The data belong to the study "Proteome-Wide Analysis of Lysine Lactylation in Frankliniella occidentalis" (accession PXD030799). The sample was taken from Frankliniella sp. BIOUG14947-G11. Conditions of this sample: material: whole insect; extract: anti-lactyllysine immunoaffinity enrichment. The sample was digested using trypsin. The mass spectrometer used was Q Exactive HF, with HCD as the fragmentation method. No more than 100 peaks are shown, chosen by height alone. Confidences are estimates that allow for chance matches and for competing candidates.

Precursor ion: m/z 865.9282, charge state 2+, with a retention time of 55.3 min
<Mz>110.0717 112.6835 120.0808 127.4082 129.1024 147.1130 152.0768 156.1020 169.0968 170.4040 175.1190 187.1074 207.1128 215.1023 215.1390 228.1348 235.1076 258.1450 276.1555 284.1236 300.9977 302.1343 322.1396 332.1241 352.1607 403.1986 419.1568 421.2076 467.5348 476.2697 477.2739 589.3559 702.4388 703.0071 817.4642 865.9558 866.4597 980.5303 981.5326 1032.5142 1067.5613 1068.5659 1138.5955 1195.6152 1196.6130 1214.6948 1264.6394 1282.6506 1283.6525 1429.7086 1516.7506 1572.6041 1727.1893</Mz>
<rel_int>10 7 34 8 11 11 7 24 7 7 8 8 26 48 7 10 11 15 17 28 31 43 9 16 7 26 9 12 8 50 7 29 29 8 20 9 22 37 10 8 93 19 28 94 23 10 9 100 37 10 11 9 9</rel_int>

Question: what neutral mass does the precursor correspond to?
1729.842 Da, obtained as 2 × (m/z − 1.00728).

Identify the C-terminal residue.
K (lysine).

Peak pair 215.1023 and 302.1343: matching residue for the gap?
Gap: 87.0320 | Match: serine (S) | Residue mass: 87.0320

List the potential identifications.
VDSFSGASYDLLK(lac)EK
Posterior probability: 90%

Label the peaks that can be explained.
120.0808 (Imm-F) | 129.1024 (y1-H2O) | 147.1130 (y1) | 187.1074 (a2) | 207.1128 (int SF-CO) | 215.1023 (b2) | 235.1076 (int SF) | 258.1450 (y2-H2O) | 276.1555 (y2) | 284.1236 (b3-H2O) | 302.1343 (b3) | 322.1396 (int SFS) | 476.2697 (y3) | 477.2739 (y3 isotope) | 589.3559 (y4) | 702.4388 (y5) | 817.4642 (y6) | 980.5303 (y7) | 981.5326 (y7 isotope) | 1067.5613 (y8) | 1068.5659 (y8 isotope) | 1138.5955 (y9) | 1195.6152 (y10) | 1196.6130 (y10 isotope) | 1264.6394 (y11-H2O) | 1282.6506 (y11) | 1283.6525 (y11 isotope) | 1429.7086 (y12) | 1516.7506 (y13)

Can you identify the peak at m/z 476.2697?
The ion at m/z 476.2697 is y3, corresponding to the last 3 residues (KEK), charge 1+.